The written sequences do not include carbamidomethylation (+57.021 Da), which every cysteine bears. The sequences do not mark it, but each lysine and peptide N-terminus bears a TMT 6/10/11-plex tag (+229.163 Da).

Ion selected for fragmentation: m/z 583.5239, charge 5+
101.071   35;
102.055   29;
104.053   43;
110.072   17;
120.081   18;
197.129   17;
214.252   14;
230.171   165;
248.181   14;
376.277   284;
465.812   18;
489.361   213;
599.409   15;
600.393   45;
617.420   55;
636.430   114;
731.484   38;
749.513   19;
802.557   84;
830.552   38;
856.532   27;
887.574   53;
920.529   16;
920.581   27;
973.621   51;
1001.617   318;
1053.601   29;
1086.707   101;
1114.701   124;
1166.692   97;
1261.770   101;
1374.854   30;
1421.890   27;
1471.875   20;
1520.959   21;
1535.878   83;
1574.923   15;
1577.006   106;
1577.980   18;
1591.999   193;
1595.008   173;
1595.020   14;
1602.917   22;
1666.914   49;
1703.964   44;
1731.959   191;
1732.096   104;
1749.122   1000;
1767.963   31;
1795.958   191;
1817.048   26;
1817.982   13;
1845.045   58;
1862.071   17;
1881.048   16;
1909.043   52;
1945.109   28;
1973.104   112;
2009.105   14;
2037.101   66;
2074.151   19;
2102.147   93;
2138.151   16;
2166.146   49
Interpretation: AM(ox)KDEEKMEIQEMQLK [low] or AM(ox)KDEEKMELQEMQLK [very low]
Measured neutral mass: 2912.583 Da
Fragment matches, assuming the first: Imm-Q at 101.07, Imm-E at 102.06, Imm-M at 104.05, whole tag at 230.17, y1 at 376.28, y2 at 489.36, y3-H2O at 599.41, y3-NH3 at 600.39, y3 at 617.42, b4-CH4SO at 856.53, b4 at 920.53, b7-CH4SO at 1471.88, b7 at 1535.88, b8-CH4SO at 1602.92, b8 at 1666.91, b9-CH4SO at 1731.96, a9 at 1767.96, b9 at 1795.96, b10-CH4SO at 1845.05, a10 at 1881.05, b10 at 1909.04, b11-CH4SO at 1973.10, a11 at 2009.11, b11 at 2037.10, b12-CH4SO at 2102.15, a12 at 2138.15, b12 at 2166.15

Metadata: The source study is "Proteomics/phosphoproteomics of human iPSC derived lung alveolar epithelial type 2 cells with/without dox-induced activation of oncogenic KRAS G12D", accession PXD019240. The sample was obtained from Homo sapiens. The proteins were cleaved with trypsin. Source instrument: Q Exactive HF-X. Processing: isotope clusters collapsed and converted to charge 1; other peaks left as measured.